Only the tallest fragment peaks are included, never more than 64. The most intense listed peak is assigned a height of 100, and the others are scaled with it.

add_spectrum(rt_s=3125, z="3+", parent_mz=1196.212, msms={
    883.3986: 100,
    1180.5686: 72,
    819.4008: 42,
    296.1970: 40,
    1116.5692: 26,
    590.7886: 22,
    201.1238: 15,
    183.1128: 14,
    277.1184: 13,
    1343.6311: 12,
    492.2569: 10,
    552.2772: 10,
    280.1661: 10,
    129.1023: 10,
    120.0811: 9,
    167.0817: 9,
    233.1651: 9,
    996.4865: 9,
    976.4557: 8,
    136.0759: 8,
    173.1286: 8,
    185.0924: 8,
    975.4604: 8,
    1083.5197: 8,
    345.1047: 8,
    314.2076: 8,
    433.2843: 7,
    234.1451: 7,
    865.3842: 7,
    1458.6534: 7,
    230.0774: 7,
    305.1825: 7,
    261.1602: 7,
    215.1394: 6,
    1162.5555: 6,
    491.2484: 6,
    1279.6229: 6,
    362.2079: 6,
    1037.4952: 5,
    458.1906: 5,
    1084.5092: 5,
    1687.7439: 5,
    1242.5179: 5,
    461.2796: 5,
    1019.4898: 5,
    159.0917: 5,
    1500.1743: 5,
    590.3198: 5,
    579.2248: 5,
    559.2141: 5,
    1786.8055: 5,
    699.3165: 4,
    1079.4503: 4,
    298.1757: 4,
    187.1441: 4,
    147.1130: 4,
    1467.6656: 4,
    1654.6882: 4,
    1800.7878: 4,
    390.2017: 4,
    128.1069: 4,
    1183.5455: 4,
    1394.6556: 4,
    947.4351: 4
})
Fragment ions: y1 +K = 147.1130, y2 +S = 234.1451, y3 +A = 305.1825, y5 +GW(kyn) = 552.2772, y6 +M(ox) = 699.3165, y8 +PS = 883.3986, y9 +L = 996.4865, y10 +S = 1083.5197, y11 +P = 1180.5686, y11++ = 590.7886, y12 +Y = 1343.6311, y13 +D = 1458.6534, y15 +ND = 1687.7439, b2 +VT = 201.1238, b3 +L = 314.2076, b4 +F = 461.2796, b5 +E = 590.3198, b9 = 1037.4952, b15 = 1786.8055, y1-H2O = 129.1023, y8-CH4SO = 819.4008, y8-H2O = 865.3842, y11-CH4SO = 1116.5692, y11-H2O = 1162.5555, y13-CH4SO = 1394.6556, b2-H2O = 183.1128, b3-H2O = 296.1970, b9-H2O = 1019.4898, a2 = 173.1286, a4 = 433.2843, int PS-H2O = 167.0817, int PS = 185.0924, int TL-CO = 187.1441, int TL = 215.1394, int ND = 230.0774, int LF-CO = 233.1651, int LF = 261.1602, int FE = 277.1184, int PSL-H2O = 280.1661, int PSL = 298.1757, int NDD = 345.1047, int TLF = 362.2079, int LFE = 390.2017, int LNDD = 458.1906, int TLFE = 491.2484, int PSM(ox)GW(kyn) = 579.2248, imm. F = 120.0811, imm. Y = 136.0759, imm. W = 159.0917
Rank 1: VTLFEGENFQGC(cam)KFELNDDYPSLPSM(ox)GW(kyn)ASK
Confidence in the match: probable, 85%
Not ruled out: another sequence or form (outside chance, 15%)
Modifications: carbamidomethylation on C12, oxidation on M26 and oxidation to kynurenine on W28; Calculated mass: 3585.6068 Da; Share of listed intensity explained: 88%; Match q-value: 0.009; From protein: Beta-crystallin A2 (CRYBA2, P26444); Protein's organism: Bos taurus; Precursor neutral mass: 3585.614 Da

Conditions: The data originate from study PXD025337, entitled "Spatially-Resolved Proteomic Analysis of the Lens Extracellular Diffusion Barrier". This one is from Bos taurus. The study characterises proteins that may form the extracellular diffusion barrier in the bovine lens. Three regions of the lens cortex, defined by dye penetration, were isolated by laser capture microdissection. Soluble and insoluble protein fractions from each region were compared by quantitative proteomics. Experimental condition: material: lens cortex (laser capture microdissected). Proteins were subjected to digestion with trypsin. Spectra were recorded on Q Exactive Plus using HCD fragmentation.